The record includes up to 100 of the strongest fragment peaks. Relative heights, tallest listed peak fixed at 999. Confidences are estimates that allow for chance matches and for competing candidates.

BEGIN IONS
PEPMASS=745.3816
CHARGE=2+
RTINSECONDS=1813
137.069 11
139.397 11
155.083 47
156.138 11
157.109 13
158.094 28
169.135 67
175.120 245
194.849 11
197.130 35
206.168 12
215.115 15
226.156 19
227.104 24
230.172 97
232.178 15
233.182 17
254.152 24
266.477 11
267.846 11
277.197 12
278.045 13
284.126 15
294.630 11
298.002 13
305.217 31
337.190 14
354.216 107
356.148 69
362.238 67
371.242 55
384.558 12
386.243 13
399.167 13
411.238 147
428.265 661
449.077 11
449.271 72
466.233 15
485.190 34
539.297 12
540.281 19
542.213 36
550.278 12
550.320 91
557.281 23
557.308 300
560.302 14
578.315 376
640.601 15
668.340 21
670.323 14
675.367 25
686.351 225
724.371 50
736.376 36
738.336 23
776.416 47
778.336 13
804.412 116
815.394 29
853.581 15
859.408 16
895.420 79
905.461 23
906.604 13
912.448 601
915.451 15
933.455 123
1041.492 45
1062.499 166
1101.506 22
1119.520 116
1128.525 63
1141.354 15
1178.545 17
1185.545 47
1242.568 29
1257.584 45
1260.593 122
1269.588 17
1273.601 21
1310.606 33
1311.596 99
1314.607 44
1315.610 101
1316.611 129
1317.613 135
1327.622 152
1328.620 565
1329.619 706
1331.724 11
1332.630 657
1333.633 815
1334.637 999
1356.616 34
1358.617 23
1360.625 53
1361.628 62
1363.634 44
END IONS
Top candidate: [TMTpro]-GSEPEEEGPVR - 0.99
Modifications: a TMTpro tag on the N-terminus
Elemental formula: C56[13C]7H101N15[15N]2O24
Theoretical neutral mass: 1488.7381 Da
Precursor mass error: +7.1 ppm
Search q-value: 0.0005
Protein's organism: Mus musculus
Precursor neutral mass: 1488.749 Da
Order not shown by the fragments: P9-V10
Assigned peaks:
155.083: internal GP
157.109: y1-H2O+
158.094: y1-NH3+
169.135: internal PV-CO
175.120: y1+
197.130: internal PV
227.104: internal EP
254.152: internal GPV
284.126: internal EGP
305.217: cleaved tag
354.216: y3-NH3+
356.148: internal EPE
362.238: b1+
371.242: y3+
411.238: y4-NH3+
428.265: y4+
449.271: b2+
485.190: internal EPEE
539.297: y5-H2O+
540.281: y5-NH3+
542.213: internal PEEEG
550.320: a3+
557.308: y5+
560.302: b3-H2O+
578.315: b3+
668.340: y6-H2O+
675.367: b4+
686.351: y6+
736.376: p-H2O++
776.416: a5+
804.412: b5+
815.394: y7+
895.420: y8-NH3+
905.461: a6+
912.448: y8+
915.451: b6-H2O+
933.455: b6+
1041.492: y9+
1062.499: b7+
1101.506: b8-H2O+
1119.520: b8+
1128.525: y10+

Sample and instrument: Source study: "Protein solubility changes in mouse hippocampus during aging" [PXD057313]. The sample originates from Mus musculus. Sample conditions: run type: fraction series; material: hippocampus; fraction: 9. Digestion enzyme: trypsin. Acquisition: HCD on Orbitrap Exploris 480.